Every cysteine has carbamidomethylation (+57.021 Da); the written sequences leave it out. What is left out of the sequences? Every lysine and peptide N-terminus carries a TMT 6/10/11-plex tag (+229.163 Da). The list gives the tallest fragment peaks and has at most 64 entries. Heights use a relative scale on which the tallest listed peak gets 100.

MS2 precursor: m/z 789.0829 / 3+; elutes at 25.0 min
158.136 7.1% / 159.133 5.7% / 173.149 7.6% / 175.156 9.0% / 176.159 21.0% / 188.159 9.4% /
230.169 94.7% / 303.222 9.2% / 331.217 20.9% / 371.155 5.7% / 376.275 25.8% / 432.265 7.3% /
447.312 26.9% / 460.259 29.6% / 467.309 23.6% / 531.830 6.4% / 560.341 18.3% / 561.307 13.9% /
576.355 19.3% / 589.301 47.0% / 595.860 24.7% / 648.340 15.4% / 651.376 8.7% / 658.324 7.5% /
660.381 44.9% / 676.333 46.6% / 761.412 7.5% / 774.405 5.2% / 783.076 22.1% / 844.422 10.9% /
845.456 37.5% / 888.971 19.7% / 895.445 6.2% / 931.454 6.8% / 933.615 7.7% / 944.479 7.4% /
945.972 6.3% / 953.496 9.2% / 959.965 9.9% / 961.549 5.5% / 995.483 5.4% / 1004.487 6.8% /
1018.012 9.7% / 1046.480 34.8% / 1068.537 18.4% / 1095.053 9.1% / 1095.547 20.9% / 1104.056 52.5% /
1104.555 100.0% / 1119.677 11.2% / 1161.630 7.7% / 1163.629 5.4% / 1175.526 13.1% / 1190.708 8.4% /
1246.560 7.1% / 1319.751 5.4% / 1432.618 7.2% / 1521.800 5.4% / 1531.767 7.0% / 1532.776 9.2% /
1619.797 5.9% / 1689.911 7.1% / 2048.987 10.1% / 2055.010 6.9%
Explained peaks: 376.275 (y1), 447.312 (y2), 576.355 (y3), 933.615 (y4), 467.309 (y4^2), 531.830 (y5^2), 1119.677 (y6), 560.341 (y6^2), 1190.708 (y7), 595.860 (y7^2), 1319.751 (y8), 660.381 (y8^2), 1521.800 (y10), 761.412 (y10^2), 1689.911 (y12), 845.456 (y12^2), 888.971 (y13^2), 953.496 (y14^2), 1018.012 (y15^2), 331.217 (b1), 460.259 (b2), 589.301 (b3), 676.333 (b4), 844.422 (b6), 931.454 (b7), 1046.480 (b8), 1175.526 (b9), 1246.560 (b10), 1432.618 (b12), 895.445 (b13^2), 959.965 (b14^2), 995.483 (b15^2), 651.376 (y8-H2O^2), 944.479 (y14-H2O^2), 658.324 (b4-H2O), 303.222 (a1), 432.265 (a2), 561.307 (a3), 648.340 (a4), 783.076 (precursor-H2O^3), 371.155 (PASD internal), 230.169 (tag ion)
Assignment: TEESPASDEAGEKEAK (0.99)
Elemental formula: C91[13C]12H168N21[15N]3O38; Precursor error: +0.2 ppm; Explained intensity: 69%; Bond coverage: 14 of 15; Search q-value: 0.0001; Protein: Non-histone chromosomal protein HMG-14 (HMGN1, P05114); Position in protein: 83-98; Neutral mass: 2364.227 Da; Residues whose order the peaks leave open: P5-A6

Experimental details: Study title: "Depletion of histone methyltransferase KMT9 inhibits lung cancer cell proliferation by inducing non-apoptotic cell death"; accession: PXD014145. The analysed material came from Homo sapiens. Cells lysed in RapiGest/HEPES, reduced (DTT), alkylated (iodoacetamide), two-step trypsin digestion, iST desalting, TMT-10plex labelling, high-pH reversed-phase fractionation; nanoLC C18 on Q Exactive Plus, DDA top-10. Sample conditions: strain: A549; material: cells; time: 3 days after transfection; medium: DMEM with 10% fetal calf serum; mixed conditions: siControl and siKMT9alpha knock-down, 4 replicates each. Proteolysis was carried out with trypsin. Fragmentation mode: HCD.